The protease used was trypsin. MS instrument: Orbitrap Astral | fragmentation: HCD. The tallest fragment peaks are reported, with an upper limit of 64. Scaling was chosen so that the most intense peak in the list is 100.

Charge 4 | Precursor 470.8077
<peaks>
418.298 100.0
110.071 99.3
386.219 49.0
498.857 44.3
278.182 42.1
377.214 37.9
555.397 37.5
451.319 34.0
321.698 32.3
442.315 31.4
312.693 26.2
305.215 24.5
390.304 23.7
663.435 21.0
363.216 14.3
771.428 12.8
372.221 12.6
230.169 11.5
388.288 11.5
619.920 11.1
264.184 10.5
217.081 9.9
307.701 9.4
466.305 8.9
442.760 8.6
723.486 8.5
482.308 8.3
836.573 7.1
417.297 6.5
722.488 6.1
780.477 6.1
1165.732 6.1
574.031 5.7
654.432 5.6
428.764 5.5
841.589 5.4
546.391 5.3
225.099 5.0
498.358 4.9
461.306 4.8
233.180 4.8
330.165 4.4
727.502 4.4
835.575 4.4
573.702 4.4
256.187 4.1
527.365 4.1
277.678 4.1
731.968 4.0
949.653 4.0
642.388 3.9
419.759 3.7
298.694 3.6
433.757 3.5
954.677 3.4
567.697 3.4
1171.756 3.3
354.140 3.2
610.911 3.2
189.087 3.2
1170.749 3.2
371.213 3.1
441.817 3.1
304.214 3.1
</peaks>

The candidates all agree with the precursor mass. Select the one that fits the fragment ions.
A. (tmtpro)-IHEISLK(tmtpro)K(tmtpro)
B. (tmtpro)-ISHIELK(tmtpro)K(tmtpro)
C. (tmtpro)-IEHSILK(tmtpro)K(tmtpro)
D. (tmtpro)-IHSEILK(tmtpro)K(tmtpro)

D: (tmtpro)-IHSEILK(tmtpro)K(tmtpro).

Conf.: secure
Assigned peaks:
  110.071 imm(H)
  189.087 internal SE-CO
  217.081 internal SE
  225.099 internal HS
  278.182 b2(2+)
  305.215 cleaved tag
  312.693 b3-H2O(2+)
  321.698 b3(2+)
  330.165 internal SEI
  354.140 internal HSE
  377.214 b4-H2O(2+)
  386.219 b4(2+)
  390.304 a1
  418.298 b1
  433.757 b5-H2O(2+)
  442.315 y2(2+)
  442.760 b5(2+)
  451.319 y1
  466.305 prec-H2O(4+)
  498.857 y3(2+)
  527.365 a2
  546.391 internal LK(tmtpro)
  555.397 y4(2+)
  610.911 y5-H2O(2+)
  619.920 y5(2+)
  642.388 b3
  654.432 y6-H2O(2+)
  663.435 y6(2+)
  731.968 y7(2+)
  771.428 b4